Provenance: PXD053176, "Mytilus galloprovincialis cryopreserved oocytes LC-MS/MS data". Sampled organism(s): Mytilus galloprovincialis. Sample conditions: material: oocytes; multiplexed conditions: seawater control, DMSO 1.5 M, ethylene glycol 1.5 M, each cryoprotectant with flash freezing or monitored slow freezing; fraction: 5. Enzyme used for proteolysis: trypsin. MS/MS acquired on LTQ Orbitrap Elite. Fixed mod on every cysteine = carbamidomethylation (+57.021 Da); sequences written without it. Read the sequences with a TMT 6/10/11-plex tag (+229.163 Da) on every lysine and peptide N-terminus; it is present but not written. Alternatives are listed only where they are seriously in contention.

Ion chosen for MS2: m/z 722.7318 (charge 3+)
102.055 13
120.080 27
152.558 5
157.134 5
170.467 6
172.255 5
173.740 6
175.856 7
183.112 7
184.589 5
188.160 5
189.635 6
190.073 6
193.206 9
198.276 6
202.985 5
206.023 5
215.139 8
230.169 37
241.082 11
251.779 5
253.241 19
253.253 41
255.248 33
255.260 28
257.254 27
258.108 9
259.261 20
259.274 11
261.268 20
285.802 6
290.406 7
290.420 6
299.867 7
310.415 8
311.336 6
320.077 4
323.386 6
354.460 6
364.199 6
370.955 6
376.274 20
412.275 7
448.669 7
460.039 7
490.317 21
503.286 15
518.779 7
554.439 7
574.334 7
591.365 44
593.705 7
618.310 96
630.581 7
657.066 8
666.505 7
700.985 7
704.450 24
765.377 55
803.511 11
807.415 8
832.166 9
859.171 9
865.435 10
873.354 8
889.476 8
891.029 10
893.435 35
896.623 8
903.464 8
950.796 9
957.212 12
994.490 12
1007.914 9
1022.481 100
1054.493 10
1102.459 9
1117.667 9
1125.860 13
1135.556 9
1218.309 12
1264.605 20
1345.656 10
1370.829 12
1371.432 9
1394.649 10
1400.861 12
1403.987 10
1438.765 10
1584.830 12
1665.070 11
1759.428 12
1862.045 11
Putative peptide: LCDFQELEVVLTNK
ID confidence: 99%
Mods: only the fixed ones | Molecular formula: C91[13C]8H162N20[15N]2O29S | Precursor mass error: -3.3 ppm | Backbone bonds with an ion: 12 of 13 | Protein: Ankyrin repeat domain-containing protein 40 (MGAL_10B088505, A0A8B6DCT4) | Organism: Mytilus galloprovincialis
Assignments: 102.06 is immonium E, 120.08 is immonium F, 230.17 is intact tag, 376.27 is y1, 490.32 is y2, 503.29 is b2, 574.33 is y3-NH3, 591.37 is y3, 618.31 is b3, 704.45 is y4, 765.38 is b4, 803.51 is y5, 865.44 is a5, 893.44 is b5, 903.46 is y13-H2O(2+), 994.49 is a6, 1022.48 is b6, 1135.56 is b7, 1264.61 is b8, 1345.66 is b9-H2O